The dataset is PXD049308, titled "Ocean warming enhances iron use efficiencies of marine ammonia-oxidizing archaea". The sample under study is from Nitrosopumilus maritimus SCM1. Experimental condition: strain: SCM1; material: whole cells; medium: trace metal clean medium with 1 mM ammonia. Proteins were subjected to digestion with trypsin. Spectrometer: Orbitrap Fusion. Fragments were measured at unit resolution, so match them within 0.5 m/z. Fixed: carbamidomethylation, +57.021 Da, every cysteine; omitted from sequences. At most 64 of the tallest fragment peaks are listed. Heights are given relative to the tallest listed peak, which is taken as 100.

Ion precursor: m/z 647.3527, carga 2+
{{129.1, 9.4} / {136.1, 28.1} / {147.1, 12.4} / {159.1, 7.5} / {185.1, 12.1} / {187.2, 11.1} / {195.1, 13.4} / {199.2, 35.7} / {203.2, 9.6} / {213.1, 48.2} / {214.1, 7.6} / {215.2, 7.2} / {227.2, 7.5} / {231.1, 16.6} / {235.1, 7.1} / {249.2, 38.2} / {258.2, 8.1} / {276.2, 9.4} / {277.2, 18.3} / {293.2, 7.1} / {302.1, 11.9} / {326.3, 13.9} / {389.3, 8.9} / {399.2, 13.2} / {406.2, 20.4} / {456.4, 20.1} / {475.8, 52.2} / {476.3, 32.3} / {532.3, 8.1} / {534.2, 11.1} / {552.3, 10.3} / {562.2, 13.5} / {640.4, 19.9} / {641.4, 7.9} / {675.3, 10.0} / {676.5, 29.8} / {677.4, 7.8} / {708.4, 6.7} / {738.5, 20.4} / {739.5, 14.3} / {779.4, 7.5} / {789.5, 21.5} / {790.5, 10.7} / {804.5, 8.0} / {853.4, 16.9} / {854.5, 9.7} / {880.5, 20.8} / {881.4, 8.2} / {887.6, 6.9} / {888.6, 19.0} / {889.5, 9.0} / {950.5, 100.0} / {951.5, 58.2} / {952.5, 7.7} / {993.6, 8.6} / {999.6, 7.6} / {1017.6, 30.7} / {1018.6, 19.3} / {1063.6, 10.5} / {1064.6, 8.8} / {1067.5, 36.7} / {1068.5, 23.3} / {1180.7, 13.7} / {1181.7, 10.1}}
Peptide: IYEVLGTLEEK, probability 0.98
Mods: none
Source protein: Transcriptional regulator, TrmB (Nmar_0114, A9A153)
Protein positions: 49-59
Species: Nitrosopumilus maritimus
Annotation:
{{129.1, 9.4} y1-H2O / {136.1, 28.1} imm(Y) / {147.1, 12.4} y1 / {159.1, 7.5} unknown / {185.1, 12.1} unknown / {187.2, 11.1} unknown / {195.1, 13.4} unknown / {199.2, 35.7} unknown / {203.2, 9.6} unknown / {213.1, 48.2} unknown / {214.1, 7.6} unknown / {215.2, 7.2} unknown / {227.2, 7.5} unknown / {231.1, 16.6} unknown / {235.1, 7.1} unknown / {249.2, 38.2} a2 / {258.2, 8.1} y2-H2O / {276.2, 9.4} y2 / {277.2, 18.3} b2 / {293.2, 7.1} unknown / {302.1, 11.9} unknown / {326.3, 13.9} unknown / {389.3, 8.9} unknown / {399.2, 13.2} unknown / {406.2, 20.4} b3 / {456.4, 20.1} unknown / {475.8, 52.2} unknown / {476.3, 32.3} unknown / {532.3, 8.1} unknown / {534.2, 11.1} unknown / {552.3, 10.3} unknown / {562.2, 13.5} unknown / {640.4, 19.9} unknown / {641.4, 7.9} unknown / {675.3, 10.0} b6 / {676.5, 29.8} y6 / {677.4, 7.8} y6 iso1 / {708.4, 6.7} unknown / {738.5, 20.4} unknown / {739.5, 14.3} unknown / {779.4, 7.5} unknown / {789.5, 21.5} y7 / {790.5, 10.7} y7 iso1 / {804.5, 8.0} unknown / {853.4, 16.9} unknown / {854.5, 9.7} unknown / {880.5, 20.8} unknown / {881.4, 8.2} unknown / {887.6, 6.9} unknown / {888.6, 19.0} y8 / {889.5, 9.0} unknown / {950.5, 100.0} unknown / {951.5, 58.2} unknown / {952.5, 7.7} unknown / {993.6, 8.6} unknown / {999.6, 7.6} y9-H2O / {1017.6, 30.7} y9 / {1018.6, 19.3} unknown / {1063.6, 10.5} unknown / {1064.6, 8.8} unknown / {1067.5, 36.7} unknown / {1068.5, 23.3} unknown / {1180.7, 13.7} y10 / {1181.7, 10.1} y10 iso1}